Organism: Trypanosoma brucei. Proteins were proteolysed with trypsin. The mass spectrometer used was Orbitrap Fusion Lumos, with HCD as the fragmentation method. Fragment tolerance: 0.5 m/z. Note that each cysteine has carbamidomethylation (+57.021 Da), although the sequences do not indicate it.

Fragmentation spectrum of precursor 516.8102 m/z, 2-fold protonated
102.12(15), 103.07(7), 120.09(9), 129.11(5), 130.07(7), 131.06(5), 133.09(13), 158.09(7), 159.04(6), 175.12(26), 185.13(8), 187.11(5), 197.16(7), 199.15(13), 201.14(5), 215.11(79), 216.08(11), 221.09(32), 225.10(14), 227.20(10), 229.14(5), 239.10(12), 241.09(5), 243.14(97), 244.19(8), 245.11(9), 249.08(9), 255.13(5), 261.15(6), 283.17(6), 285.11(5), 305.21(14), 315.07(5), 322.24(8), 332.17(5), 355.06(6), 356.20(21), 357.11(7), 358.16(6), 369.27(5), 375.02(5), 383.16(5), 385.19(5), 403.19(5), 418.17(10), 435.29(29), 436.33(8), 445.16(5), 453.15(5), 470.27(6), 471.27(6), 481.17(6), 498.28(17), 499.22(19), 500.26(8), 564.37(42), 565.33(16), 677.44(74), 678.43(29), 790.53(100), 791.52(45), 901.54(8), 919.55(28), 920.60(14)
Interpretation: LEILELFR, probability 0.99
Formula: C49H81N11O13; Explained intensity: 67%; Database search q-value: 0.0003; From protein: Piwi-like protein 1 (Tb10.70.5520, Q38C22); Position in protein: 634-641; Species: Trypanosoma brucei; Precursor neutral mass: 1031.606 Da; Stretches of unproven order: none
Assignments:
m/z 790.53: y6
m/z 243.14: b2
m/z 215.11: a2
m/z 677.44: y5
m/z 791.52: y6 isotope
m/z 564.37: y4
m/z 435.29: y3
m/z 678.43: y5 isotope
m/z 919.55: y7
m/z 175.12: y1
m/z 356.20: b3
m/z 565.33: y4 isotope
m/z 920.60: y7 isotope
m/z 225.10: b2-H2O
m/z 305.21: y2-NH3
m/z 418.17: y3-NH3
m/z 120.09: imm(F)
m/z 436.33: y3 isotope
m/z 322.24: y2
m/z 901.54: y7-H2O
m/z 158.09: y1-NH3
m/z 357.11: b3 isotope